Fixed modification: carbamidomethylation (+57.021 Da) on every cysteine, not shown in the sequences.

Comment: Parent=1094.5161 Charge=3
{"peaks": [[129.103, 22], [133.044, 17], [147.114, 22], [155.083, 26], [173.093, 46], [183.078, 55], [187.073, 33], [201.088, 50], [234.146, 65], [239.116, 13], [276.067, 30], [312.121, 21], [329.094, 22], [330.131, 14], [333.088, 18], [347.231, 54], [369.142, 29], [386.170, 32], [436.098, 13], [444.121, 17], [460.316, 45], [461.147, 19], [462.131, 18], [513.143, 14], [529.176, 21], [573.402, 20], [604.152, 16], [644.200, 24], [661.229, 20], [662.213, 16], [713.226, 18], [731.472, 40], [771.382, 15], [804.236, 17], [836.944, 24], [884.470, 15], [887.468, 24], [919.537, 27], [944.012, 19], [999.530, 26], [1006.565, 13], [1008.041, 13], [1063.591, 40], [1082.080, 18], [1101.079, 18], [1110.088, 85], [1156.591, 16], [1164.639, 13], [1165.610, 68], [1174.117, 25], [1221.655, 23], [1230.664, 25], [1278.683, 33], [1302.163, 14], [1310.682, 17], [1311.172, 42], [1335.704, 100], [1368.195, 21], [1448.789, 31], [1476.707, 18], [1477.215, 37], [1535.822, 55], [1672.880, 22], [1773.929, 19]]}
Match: EAEGCDCLQGFQLTHSLGGGTGSGMGTLLLSK
Assignment confidence: low
Other candidates: EAEGCDCLQGFQLTHSLGGGTGSGMGTLLISK, low
The I/L forms fit the peaks equally well.
Neutral mass: 3280.526 Da
Fragment ions for the leading candidate:
147.114	y1
234.146	y2
347.231	y3
460.316	y4
573.402	y5
731.472	y7
919.537	y9
1006.565	y10
1063.591	y11
1164.639	y12
1221.655	y13
1278.683	y14
1335.704	y15
1448.789	y16
1535.822	y17
1672.880	y18
836.944	y18²⁺
1773.929	y19
887.468	y19²⁺
944.012	y20²⁺
1008.041	y21²⁺
1110.088	y23²⁺
1174.117	y24²⁺
1230.664	y25²⁺
1310.682	y26²⁺
1368.195	y27²⁺
1476.707	y29²⁺
201.088	b2
330.131	b3
662.213	b6
129.103	y1-H2O
999.530	y21-NH3²⁺
1101.079	y23-H2O²⁺
1165.610	y24-NH3²⁺
1302.163	y26-NH3²⁺
183.078	b2-H2O
312.121	b3-H2O
369.142	b4-H2O
529.176	b5-H2O
644.200	b6-H2O
804.236	b7-H2O
173.093	a2
187.073	int EG
239.116	int TH
276.067	int CD
333.088	int GCD
436.098	int CDC
462.131	int EGCD
133.044	Imm-C(cam)
1477.215	y29²⁺+i

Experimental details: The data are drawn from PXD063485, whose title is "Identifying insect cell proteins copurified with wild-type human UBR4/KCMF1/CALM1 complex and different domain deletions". Origin (species): Trichoplusia ni. Digestion: trypsin. Precursors were fragmented using HCD; instrument: Orbitrap Exploris 480.